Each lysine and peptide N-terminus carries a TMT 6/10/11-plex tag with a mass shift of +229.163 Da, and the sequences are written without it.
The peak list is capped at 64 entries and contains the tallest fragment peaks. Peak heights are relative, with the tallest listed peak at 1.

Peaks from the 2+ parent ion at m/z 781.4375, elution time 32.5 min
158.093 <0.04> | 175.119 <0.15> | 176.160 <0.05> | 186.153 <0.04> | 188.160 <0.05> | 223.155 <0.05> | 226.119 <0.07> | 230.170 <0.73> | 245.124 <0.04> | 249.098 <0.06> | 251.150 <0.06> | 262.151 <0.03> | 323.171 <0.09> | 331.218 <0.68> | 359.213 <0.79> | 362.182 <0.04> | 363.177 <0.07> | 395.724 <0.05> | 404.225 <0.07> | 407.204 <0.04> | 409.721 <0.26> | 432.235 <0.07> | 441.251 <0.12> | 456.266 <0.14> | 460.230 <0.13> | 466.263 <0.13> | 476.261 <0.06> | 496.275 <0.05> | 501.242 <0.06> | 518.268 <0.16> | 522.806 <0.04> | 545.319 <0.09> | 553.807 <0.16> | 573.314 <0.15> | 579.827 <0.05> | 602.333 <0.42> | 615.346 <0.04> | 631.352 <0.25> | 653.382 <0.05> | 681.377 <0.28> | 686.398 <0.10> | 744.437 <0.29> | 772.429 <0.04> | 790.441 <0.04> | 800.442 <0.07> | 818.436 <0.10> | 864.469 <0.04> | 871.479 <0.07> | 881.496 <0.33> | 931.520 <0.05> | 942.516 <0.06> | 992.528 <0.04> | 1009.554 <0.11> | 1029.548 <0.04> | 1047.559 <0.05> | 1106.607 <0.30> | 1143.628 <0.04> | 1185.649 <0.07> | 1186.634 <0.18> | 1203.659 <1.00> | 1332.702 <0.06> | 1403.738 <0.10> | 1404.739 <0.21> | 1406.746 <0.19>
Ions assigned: {"y1": 175.119, "y2": 262.151, "y4": 404.225, "y5": 518.268, "y6": 631.352, "y7": 744.437, "y8": 881.496, "y8++": 441.251, "y9": 1009.554, "y10": 1106.607, "y10++": 553.807, "y11": 1203.659, "y11++": 602.333, "b1": 359.213, "b2": 456.266, "b4": 681.377, "b5": 818.436, "b6": 931.520, "b6++": 466.263, "b7++": 522.806, "b8++": 579.827, "b9++": 615.346, "y1-NH3": 158.093, "y2-NH3": 245.124, "y5-NH3": 501.242, "y8-NH3": 864.469, "y9-NH3": 992.528, "y9-H2O++": 496.275, "y11-H2O": 1185.649, "y11-NH3": 1186.634, "a1": 331.218, "a4": 653.382, "a5": 790.441, "precursor-H2O++": 772.429, "int HL-CO": 223.155, "int PQ": 226.119, "int HL": 251.150, "int PPQ": 323.171, "int PQH": 363.177, "int PPQH": 460.230, "int PQHL": 476.261, "int PPQHL": 573.314, "int PPQHLI": 686.398, "intact tag": 230.170}
Top candidate: EPPQHLINAASR
Conf.: 0.99
Mass error: +1.9 ppm | Bonds covered: 11 of 11 | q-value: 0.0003 | Source protein: Rhea, isoform B (rhea, Q9VSL8) | Position in protein: 648-659 | Organism: Drosophila melanogaster | Order not fixed by the main ion series: none

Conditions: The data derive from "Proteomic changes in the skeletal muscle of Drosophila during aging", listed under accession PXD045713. Taxonomy: Drosophila melanogaster. Experimental condition: run type: fraction series; strain: w1118; material: thorax (skeletal muscle), male; mixed conditions: age 1 week and 8 weeks; fraction: 13. The protein sample was treated with trypsin for digestion. Peptides were fragmented with HCD and the spectra were recorded on Orbitrap Fusion.